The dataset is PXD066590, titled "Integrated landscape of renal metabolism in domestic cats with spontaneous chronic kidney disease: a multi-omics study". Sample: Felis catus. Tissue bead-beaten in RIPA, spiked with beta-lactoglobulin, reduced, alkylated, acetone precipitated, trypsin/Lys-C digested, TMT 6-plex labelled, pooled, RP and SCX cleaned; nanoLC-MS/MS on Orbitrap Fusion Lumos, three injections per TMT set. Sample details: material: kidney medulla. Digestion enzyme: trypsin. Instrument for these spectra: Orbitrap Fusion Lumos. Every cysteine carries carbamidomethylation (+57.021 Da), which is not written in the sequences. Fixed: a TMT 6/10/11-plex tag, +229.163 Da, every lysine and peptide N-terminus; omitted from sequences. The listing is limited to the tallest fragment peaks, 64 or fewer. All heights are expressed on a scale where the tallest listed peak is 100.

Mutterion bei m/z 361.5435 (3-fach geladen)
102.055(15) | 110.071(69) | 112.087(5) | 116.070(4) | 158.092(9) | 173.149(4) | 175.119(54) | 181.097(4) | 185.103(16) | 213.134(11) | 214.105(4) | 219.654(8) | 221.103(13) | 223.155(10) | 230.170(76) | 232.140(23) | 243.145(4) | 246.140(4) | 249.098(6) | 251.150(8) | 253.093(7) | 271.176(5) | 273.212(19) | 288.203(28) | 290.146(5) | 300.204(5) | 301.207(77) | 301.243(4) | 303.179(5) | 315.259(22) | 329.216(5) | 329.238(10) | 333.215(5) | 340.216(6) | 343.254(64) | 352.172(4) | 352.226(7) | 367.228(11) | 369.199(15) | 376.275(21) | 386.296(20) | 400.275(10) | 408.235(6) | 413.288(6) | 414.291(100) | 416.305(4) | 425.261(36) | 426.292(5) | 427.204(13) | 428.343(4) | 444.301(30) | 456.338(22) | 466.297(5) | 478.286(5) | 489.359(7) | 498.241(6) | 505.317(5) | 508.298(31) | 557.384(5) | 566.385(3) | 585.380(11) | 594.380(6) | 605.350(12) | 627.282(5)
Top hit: LLEEHGR
Match confidence: high
Could also be: none
Calculated monoisotopic mass: 1081.6083 Da
Mass error: +0.3 ppm
Explained intensity: 41%
Precursor neutral mass: 1081.609 Da
Residues the ladder does not order: none
Assigned peaks: 175.119 = y1, 232.140 = y2, 369.199 = y3, 185.103 = y3(2+), 498.241 = y4, 627.282 = y5, 343.254 = b1, 456.338 = b2, 585.380 = b3, 158.092 = y1-NH3, 352.172 = y3-NH3, 315.259 = a1, 428.343 = a2, 557.384 = a3, 102.055 = Imm-E, 110.071 = Imm-H, 112.087 = Imm-R-NH3, 230.170 = whole tag